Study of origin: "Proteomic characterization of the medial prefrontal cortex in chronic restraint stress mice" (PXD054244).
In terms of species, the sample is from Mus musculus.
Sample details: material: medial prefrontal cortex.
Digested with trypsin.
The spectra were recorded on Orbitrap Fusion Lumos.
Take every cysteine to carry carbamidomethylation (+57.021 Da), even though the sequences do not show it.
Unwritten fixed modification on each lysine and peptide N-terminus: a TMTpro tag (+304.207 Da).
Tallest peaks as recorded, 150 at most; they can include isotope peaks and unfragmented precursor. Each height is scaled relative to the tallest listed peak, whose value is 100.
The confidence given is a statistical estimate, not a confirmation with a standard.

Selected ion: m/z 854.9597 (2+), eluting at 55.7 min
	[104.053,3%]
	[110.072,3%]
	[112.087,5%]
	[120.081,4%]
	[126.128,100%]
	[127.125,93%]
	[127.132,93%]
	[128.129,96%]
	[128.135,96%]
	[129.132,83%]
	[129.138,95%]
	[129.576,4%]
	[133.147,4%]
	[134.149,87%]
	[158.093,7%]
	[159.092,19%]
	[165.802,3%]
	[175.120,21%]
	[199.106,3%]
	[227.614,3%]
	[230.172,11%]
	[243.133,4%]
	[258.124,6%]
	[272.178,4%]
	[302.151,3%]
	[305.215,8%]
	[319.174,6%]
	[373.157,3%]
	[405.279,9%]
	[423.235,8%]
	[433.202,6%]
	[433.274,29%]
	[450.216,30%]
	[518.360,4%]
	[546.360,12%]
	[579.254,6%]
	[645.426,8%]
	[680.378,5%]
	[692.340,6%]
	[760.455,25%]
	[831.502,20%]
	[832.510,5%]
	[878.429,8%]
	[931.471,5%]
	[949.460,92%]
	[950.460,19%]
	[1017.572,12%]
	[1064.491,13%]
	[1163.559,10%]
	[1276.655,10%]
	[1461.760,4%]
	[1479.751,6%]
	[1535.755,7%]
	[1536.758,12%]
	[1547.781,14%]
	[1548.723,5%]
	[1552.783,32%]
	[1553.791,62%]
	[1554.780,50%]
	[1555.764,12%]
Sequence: QLVDAWIEMGSR
Match probability: 99%
Competing matches: n/a
Mods: only the fixed ones; Matched intensity: 81%; Bonds covered: 10 of 11; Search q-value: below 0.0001; Protein match: Vacuolar protein sorting-associated protein 18 homolog (Vps18, Q8R307); Species: Mus musculus; Neutral mass: 1707.905 Da
Peak annotations: 104.053 -> immonium M; 112.087 -> immonium R-17; 126.128 -> reporter; 127.125 -> reporter; 127.132 -> reporter; 128.129 -> reporter; 128.135 -> reporter; 129.132 -> reporter; 129.138 -> reporter; 133.147 -> reporter; 134.149 -> reporter; 158.093 -> y1-17; 159.092 -> immonium W; 175.120 -> y1; 243.133 -> int IE; 258.124 -> int AW; 302.151 -> y3-17; 305.215 -> whole tag; 319.174 -> y3; 405.279 -> a1; 433.274 -> b1; 450.216 -> y4; 518.360 -> a2; 546.360 -> b2; 579.254 -> y5; 645.426 -> b3; 692.340 -> y6; 760.455 -> b4; 831.502 -> b5; 832.510 -> b5 isotope; 878.429 -> y7; 949.460 -> y8; 950.460 -> y8 isotope; 1017.572 -> b6; 1064.491 -> y9; 1163.559 -> y10; 1276.655 -> y11